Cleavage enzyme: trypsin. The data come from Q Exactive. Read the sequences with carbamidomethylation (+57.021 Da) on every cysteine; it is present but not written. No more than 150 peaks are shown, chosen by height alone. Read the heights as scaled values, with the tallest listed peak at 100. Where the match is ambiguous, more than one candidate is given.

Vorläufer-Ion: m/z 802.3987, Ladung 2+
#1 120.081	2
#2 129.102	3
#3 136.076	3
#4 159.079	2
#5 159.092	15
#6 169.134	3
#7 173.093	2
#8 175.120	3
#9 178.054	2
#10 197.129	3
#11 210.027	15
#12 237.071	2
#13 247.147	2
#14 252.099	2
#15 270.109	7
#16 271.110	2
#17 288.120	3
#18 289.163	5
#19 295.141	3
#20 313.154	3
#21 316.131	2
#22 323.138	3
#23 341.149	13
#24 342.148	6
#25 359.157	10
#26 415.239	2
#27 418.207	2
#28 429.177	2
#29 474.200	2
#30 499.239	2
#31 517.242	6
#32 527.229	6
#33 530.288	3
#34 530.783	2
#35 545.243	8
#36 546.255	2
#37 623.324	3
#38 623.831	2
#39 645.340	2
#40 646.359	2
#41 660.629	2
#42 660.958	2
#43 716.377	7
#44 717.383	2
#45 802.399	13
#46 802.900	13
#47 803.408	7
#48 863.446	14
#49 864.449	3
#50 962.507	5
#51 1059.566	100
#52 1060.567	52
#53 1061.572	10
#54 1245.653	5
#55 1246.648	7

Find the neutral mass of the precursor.
1602.783 Da, where the mass equals 2 times (m/z − 1.00728).

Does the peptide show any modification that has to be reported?
No reportable modification.

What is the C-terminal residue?
R = arginine.

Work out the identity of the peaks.
y1 at 175.120, y3 at 289.163, y4 at 418.207, y5 at 546.255, y6 at 645.340, y7 at 716.377, y8 at 863.446, y9 at 962.507, y10 at 1059.566, y10^2+ at 530.288, y11 at 1245.653, y11^2+ at 623.324, b3 at 288.120, b4 at 359.157, b5 at 545.243, b3-18 at 270.109, b4-18 at 341.149, b5-18 at 527.229, a2 at 173.093, a5 at 517.242, precursor^2+ at 802.399, int. AS at 159.079, int. PV-28 at 169.134, int. PV at 197.129, int. VF at 247.147, int. PVFA at 415.239, imm F at 120.081, imm W at 159.092, b3-18 13C at 271.110, y11^2+ 13C at 623.831, y7 13C at 717.383, precursor^2+ 13C at 802.900, precursor^2+ 13C2 at 803.408, y8 13C at 864.449, y10 13C at 1060.567, y10 13C2 at 1061.572, y11 13C at 1246.648

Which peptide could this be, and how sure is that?
EASAWPVFAVQEGGR
Chance of being right: 99%

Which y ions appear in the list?
y1, y3, y4, y5, y6, y7, y8, y9, y10 and y11.